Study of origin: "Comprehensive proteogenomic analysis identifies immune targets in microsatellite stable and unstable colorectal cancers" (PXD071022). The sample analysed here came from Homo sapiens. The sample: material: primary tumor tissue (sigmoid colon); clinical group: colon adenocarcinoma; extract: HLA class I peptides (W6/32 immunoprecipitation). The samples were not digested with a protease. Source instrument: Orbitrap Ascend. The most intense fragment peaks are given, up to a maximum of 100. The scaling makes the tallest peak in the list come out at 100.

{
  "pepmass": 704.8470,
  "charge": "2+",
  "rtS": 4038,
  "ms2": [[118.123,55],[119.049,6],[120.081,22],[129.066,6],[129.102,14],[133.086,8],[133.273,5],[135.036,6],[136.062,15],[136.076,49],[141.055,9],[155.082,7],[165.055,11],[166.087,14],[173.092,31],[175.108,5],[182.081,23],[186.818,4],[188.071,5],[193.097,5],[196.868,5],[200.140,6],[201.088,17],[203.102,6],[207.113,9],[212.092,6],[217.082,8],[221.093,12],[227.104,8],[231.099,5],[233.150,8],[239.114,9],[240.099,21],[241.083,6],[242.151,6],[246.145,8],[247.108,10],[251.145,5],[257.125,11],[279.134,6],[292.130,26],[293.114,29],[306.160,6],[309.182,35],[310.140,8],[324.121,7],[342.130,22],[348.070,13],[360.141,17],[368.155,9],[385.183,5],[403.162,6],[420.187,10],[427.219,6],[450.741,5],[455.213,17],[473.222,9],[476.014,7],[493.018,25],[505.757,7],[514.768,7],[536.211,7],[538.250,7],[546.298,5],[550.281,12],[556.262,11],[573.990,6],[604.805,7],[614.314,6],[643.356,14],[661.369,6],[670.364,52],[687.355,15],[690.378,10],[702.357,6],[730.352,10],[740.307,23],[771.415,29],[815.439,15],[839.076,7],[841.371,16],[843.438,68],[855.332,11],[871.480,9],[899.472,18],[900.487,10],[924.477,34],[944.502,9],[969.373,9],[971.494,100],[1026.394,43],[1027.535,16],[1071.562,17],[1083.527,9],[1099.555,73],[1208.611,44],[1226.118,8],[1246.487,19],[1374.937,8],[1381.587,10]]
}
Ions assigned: 120.081 [imm(F)]; 136.076 [imm(Y)]; 173.092 [a2]; 182.081 [y1]; 201.088 [b2]; 292.130 [y2-H2O]; 293.114 [y2-NH3]; 310.140 [y2]; 385.183 [int. QQQ]; 420.187 [y3-H2O]; 550.281 [b9²⁺]; 604.805 [y9²⁺]; 614.314 [b10²⁺]; 643.356 [int. PREFL]; 702.357 [a6]; 730.352 [b6]; 771.415 [int. PREFLQ]; 815.439 [a7]; 843.438 [b7]; 971.494 [b8]; 1071.562 [a9]; 1099.555 [b9]; 1208.611 [y9]
Proposed peptide: AEPREFLQQQY
Certainty: very high
Elemental formula: C63H93N17O20
Backbone bonds with an ion: 6 of 10
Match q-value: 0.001
Protein: Mitotic checkpoint serine/threonine-protein kinase BUB1 (BUB1, O43683)
Position in protein: 130-140
Species: Homo sapiens
Precursor neutral mass: 1407.679 Da
Order not fixed by the main ion series: A1-E2, P3-F6